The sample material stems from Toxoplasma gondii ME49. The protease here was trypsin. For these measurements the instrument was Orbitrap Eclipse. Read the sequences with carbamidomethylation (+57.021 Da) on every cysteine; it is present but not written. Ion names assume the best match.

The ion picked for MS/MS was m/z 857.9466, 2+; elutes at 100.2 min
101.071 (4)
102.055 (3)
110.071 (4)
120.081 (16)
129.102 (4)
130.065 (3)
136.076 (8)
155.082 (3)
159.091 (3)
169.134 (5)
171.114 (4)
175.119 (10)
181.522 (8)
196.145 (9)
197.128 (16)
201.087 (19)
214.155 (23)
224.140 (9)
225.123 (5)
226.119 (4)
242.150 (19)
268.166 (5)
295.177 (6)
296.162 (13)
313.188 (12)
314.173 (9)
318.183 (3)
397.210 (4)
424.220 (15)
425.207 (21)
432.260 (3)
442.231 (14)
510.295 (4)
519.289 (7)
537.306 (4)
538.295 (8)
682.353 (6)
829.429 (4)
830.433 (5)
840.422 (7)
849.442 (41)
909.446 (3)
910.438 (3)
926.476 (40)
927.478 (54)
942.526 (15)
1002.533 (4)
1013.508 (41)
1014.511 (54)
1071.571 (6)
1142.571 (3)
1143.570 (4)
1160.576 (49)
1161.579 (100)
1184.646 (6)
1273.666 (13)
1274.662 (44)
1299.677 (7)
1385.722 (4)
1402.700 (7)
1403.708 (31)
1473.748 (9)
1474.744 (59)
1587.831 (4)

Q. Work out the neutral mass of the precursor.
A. Neutral mass: 1713.879 Da; formula: (m/z − 1.00728) × 2.

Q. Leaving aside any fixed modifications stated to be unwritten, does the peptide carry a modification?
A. No, there is none to report.

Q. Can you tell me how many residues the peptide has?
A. 15 residues.

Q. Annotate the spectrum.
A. y10 (1160.576) | parent-NH3²⁺ (849.442) | y9 (1013.508) | y8 (926.476) | a2 (214.155) | b4-NH3 (425.207) | internal AE (201.087) | b2 (242.150) | immonium F (120.081) | b4-H2O (424.220) | b4 (442.231) | y11 (1273.666) | b3-NH3 (296.162) | b3 (313.188) | y1 (175.119) | internal LAE (314.173) | y13 (1473.748) | b2-H2O (224.140) | b5-NH3 (538.295) | immonium Y (136.076) | y12 (1402.700) | y5 (519.289) | b3-H2O (295.177) | y6 (682.353) | b2-NH3 (225.123) | y10-H2O M+1 (1143.570) | b5-H2O (537.306) | y7 (829.429) | a1 (101.071) | internal GL (171.114) | immonium E (102.055) | y10-H2O (1142.571) | y4 (432.260) | y8-NH3 (909.446)

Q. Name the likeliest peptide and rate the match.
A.
1. QLAEIFSPFYSGLSR - almost certain, 99%